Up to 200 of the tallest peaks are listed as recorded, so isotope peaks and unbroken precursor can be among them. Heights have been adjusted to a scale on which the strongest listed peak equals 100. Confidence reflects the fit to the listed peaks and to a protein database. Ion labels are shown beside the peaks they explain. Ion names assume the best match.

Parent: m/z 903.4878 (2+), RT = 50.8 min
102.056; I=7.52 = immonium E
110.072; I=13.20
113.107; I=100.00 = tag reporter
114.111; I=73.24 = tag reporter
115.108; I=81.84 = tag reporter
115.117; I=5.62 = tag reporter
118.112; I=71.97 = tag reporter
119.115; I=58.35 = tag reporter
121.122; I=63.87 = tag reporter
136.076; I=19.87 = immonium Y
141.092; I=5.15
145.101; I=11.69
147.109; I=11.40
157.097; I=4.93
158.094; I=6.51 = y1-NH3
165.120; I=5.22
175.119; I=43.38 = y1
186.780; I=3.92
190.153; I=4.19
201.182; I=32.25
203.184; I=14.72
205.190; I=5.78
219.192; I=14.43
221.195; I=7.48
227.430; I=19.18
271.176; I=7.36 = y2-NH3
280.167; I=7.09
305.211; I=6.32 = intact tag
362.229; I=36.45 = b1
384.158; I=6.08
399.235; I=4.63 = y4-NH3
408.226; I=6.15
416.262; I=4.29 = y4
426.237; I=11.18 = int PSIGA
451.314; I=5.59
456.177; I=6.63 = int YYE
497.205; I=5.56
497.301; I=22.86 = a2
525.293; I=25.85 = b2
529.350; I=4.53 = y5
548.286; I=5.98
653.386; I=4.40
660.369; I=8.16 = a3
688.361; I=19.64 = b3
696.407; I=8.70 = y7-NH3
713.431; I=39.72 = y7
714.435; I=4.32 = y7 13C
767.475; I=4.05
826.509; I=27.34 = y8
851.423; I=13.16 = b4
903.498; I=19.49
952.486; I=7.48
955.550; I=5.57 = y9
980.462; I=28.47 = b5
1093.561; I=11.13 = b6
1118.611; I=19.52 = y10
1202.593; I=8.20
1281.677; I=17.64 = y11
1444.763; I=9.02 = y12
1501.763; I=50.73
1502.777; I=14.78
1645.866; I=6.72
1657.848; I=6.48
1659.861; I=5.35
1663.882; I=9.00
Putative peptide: [iTRAQ8plex]-GYYYEIPSIGAIR
Est. probability: 99%
Modifications: an iTRAQ 8-plex tag on the N-terminus
Molecular formula: C78[13C]7H128N19[15N]O23
Calculated monoisotopic mass: 1804.9666 Da
Intensity explained: 73%
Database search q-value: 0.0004
Stretches of unproven order: P7-S8, G10-I12

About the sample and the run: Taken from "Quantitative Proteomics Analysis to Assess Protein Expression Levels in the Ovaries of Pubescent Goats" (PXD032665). The sample was prepared from Capra hircus. The sample: strain: Anhui white goat; material: ovary; itraq mix: prepubertal and pubertal ovaries. For digestion, trypsin was used. Data acquired on Q Exactive HF.